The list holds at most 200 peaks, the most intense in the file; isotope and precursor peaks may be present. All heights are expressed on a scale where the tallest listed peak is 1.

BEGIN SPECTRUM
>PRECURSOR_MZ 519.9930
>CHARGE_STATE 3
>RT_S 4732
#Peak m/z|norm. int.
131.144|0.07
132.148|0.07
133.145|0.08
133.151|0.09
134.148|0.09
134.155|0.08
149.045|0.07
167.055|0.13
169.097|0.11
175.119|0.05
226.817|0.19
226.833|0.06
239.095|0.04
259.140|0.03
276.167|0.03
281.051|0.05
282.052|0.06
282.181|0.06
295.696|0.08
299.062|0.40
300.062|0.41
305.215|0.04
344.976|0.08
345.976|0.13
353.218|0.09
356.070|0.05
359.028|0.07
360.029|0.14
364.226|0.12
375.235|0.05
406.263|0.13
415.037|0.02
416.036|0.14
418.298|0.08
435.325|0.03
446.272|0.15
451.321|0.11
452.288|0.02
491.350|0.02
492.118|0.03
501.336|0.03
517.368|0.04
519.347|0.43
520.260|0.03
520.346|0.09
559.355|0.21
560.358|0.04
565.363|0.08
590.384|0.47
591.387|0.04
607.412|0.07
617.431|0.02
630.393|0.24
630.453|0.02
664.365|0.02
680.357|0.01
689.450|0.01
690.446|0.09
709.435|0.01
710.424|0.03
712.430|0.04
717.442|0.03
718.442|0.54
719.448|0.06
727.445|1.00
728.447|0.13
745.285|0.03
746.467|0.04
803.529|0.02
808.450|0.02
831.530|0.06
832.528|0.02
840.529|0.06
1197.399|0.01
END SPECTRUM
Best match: (+304.21)-TLAQLPALAVTR [99%]
Mods: a TMTpro tag on the N-terminus
Mass error: -0.2 ppm
Explained intensity: 57%
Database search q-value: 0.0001
Protein: Serine protease, subtilase family (Bd1444, Q6MN19)
Position in protein: 742-753
Protein's organism: Bdellovibrio bacteriovorus
Fragment ions: [(727.445, "y7"), (718.442, "b4"), (590.384, "b3"), (630.393, "y6"), (559.355, "y5"), (446.272, "y4"), (728.447, "y7+i"), (406.263, "b1"), (364.226, "y7^2"), (169.097, "PA internal"), (353.218, "PALA internal"), (690.446, "a4"), (133.151, "reporter ion"), (134.148, "reporter ion"), (134.155, "reporter ion"), (133.145, "reporter ion"), (132.148, "reporter ion"), (131.144, "reporter ion"), (719.448, "b4+i"), (831.530, "b5"), (282.181, "LPA internal"), (840.529, "y8"), (175.119, "y1"), (375.235, "y3"), (305.215, "tag ion"), (560.358, "y5+i"), (591.387, "b3+i"), (710.424, "y7-NH3"), (259.140, "y2-NH3"), (501.336, "b2-H2O"), (276.167, "y2"), (452.288, "PALAV internal"), (803.529, "a5"), (491.350, "a2"), (832.528, "b5+i"), (709.435, "y7-H2O")]

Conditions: Biological source: Bdellovibrio bacteriovorus HD100. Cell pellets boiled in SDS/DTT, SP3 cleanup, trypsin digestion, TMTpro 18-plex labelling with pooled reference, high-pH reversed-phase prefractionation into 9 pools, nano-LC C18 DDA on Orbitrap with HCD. Experimental condition: strain: HD100 and K-12 MG1655; material: cell pellet; genotype: wild type; medium: Ca/HEPES buffer. Proteolysis: trypsin. Run on Orbitrap Fusion Lumos.